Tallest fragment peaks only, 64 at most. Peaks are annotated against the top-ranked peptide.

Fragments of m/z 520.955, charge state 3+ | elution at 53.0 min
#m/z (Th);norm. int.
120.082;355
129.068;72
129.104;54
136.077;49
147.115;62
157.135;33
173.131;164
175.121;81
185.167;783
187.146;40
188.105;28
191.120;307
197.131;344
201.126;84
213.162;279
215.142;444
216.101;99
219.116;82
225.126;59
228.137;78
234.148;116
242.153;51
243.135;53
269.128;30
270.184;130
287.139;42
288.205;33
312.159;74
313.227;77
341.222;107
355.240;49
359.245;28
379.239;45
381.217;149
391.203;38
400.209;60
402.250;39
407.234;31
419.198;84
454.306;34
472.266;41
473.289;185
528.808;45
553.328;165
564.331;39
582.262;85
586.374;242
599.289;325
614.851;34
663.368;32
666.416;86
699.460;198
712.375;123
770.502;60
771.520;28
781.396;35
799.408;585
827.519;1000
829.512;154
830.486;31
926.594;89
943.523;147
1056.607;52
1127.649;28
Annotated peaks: y1 +R 175.121; y2 +L 288.205; y3 +A 359.245; y5 +GH 553.328; y6 +L 666.416; y8 +NY 943.523; y8^2 472.266; y9 +I 1056.607; y9^2 528.808; y10 +A 1127.649; y10^2 564.331; y11^2 +T 614.851; b2 +AF 219.116; a2 191.120; F immonium 120.082; Y immonium 136.077
Suggested sequence: AFNTAINYLGHALR (firm)
Calculated monoisotopic mass: 1559.8209 Da | Share of listed intensity explained: 18% | Bond coverage: 10 of 13 | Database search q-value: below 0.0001 | Measured neutral mass: 1559.843 Da | Order not shown by the fragments: A1-F2, N7-Y8, G10-H11
Likely interfering peptide: IVGALLANIR (2+), giving b2 213.162; b3 270.184; b4 341.222; y3 402.250; b5 454.306; y4 473.289; y5 586.374; y6 699.460; y7 770.502; y8 827.519; y9 926.594

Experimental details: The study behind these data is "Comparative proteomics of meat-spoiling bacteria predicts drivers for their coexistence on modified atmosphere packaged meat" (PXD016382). The sample: material: bacterial cells; medium: meat simulation medium; time: exponential growth phase. Proteolysis: trypsin. Instrument: Q Exactive HF-X; fragmentation: HCD.